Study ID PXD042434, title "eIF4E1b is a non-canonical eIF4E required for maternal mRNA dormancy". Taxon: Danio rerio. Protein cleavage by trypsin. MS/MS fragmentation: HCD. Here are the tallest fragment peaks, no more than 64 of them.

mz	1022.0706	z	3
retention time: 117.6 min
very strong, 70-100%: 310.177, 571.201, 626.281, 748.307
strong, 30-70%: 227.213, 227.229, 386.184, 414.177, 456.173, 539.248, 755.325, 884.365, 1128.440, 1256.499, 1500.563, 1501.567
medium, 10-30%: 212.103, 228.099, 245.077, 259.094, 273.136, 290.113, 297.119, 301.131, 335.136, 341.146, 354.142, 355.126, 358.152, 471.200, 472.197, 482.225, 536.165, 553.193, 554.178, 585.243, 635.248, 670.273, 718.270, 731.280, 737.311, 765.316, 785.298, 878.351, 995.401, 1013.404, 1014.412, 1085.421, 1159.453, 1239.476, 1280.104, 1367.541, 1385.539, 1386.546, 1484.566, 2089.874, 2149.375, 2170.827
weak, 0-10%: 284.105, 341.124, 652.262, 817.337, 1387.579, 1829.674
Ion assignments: 748.31 [b6], 310.18 [y2], 626.28 [y6], 571.20 [int(PNEDD)], 1128.44 [y10], 1501.57 [y13+i], 1500.56 [y13], 539.25 [y5], 414.18 [b3], 884.37 [y8], 386.18 [a3], 755.33 [y7], 456.17 [int(PNED)], 1256.50 [y11], 471.20 [b4], 482.23 [y4], 228.10 [b2], 212.10 [int(PN)], 335.14 [int(GNY)], 1386.55 [y12+i], 737.31 [y7-18], 341.15 [int(PNE)], 245.08 [int(ED)], 585.24 [b5], 1239.48 [y11-17], 1385.54 [y12], 472.20 [int(NWGN)], 731.28 [b6-17], 1013.40 [y9], 358.15 [int(NWG)], 273.14 [int(NW-28)], 878.35 [b7-17], 259.09 [int(EE)], 1367.54 [y12-18], 995.40 [y9-18], 1085.42 [y19^2], 301.13 [int(NW)], 670.27 [int(PNEDDV)], 1829.67 [y16]
Potential peptides:
1) [Acetyl]-ANWGNYFPNEDDVDEQDEEESGGDYK (confidence 99%)
Modifications: acetylation on the N-terminus
Intensity explained: 74%
Cleavages seen: 18 of 25
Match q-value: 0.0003
Species: Danio rerio
Neutral mass: 3063.190 Da